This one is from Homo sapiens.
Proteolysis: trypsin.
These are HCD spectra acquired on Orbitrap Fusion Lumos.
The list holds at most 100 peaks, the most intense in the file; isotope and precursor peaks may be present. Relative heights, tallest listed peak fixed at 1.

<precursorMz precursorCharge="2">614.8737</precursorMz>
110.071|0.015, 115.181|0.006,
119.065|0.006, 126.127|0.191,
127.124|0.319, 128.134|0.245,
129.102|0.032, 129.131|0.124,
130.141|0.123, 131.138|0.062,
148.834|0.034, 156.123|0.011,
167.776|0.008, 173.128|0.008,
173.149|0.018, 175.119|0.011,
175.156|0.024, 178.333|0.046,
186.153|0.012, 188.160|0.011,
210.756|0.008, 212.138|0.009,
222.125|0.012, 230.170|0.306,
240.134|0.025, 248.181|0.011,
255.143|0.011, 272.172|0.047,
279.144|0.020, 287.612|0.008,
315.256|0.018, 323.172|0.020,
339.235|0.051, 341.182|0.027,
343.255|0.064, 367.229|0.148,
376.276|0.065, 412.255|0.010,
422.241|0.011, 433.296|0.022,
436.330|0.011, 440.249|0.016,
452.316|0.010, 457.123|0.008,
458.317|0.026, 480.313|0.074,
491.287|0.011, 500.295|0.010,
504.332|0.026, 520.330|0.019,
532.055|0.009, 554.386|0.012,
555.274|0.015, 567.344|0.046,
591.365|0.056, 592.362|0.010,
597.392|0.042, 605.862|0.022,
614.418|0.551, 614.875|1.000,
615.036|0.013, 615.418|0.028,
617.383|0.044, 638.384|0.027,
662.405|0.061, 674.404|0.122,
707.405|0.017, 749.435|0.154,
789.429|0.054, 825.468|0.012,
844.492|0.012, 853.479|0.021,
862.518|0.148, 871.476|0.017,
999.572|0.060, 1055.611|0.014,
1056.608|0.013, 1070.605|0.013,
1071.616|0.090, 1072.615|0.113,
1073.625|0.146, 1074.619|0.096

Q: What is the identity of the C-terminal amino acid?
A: Lysine (K)

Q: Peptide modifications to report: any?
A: Yes, record a TMT 6/10/11-plex tag on the N-terminus and a TMT 6/10/11-plex tag on K7.

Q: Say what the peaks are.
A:
376.276: y1
504.332: y2
591.365: y3
662.405: y4
749.435: y5
862.518: y6
367.229: b1
480.313: b2
567.344: b3
638.384: b4
853.479: b6
707.405: b5-H2O
339.235: a1
452.316: a2
614.875: parent^2
110.071: immonium H
230.170: tag ion
126.127: reporter
127.124: reporter
128.134: reporter
129.131: reporter
130.141: reporter
131.138: reporter

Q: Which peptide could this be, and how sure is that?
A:
1. (tmt)-HLSASQK(tmt) [very high, 99%]

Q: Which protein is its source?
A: Cytochrome c oxidase subunit 4 isoform 1, mitochondrial (COX4I1, P13073), residues 54 to 60.

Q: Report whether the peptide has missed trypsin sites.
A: Zero missed sites.

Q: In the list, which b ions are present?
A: b1, b2, b3, b4 and b6.

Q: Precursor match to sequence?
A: Error -1.0 ppm vs. calculated m/z 614.8743.